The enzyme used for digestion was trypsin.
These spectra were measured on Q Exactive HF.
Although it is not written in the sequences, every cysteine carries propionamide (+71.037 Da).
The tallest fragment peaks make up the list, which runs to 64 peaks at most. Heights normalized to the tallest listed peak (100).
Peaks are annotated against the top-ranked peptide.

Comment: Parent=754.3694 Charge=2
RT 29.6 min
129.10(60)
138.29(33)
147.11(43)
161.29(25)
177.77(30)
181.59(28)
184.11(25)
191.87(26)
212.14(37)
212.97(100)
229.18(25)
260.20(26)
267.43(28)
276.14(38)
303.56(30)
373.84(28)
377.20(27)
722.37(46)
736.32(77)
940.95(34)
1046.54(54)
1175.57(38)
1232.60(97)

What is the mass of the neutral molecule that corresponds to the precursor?
With 1.00728 as the proton mass, (m/z − 1.00728) × 2 = 1506.724 Da.

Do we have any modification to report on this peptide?
Yes. What should be reported: oxidation on M1.

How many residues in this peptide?
13 residues.

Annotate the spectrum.
147.11 (y1 +K), 377.20 (y3 +TE), 1046.54 (y9), 1175.57 (y10 +E), 276.14 (b2 +M[+15.9949]K), 1232.60 (b11), 129.10 (y1-H2O), 212.14 (b2-CH4SO), 722.37 (prec-CH4SO²⁺)

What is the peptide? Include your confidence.
M[+15.9949]KGEAENILETEK
Confidence: high, 99%

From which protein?
Plasminogen receptor with a C-terminal lysine (PLGRKT, F6Q722), residues 121 to 133.

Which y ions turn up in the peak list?
y1, y3, y9 and y10.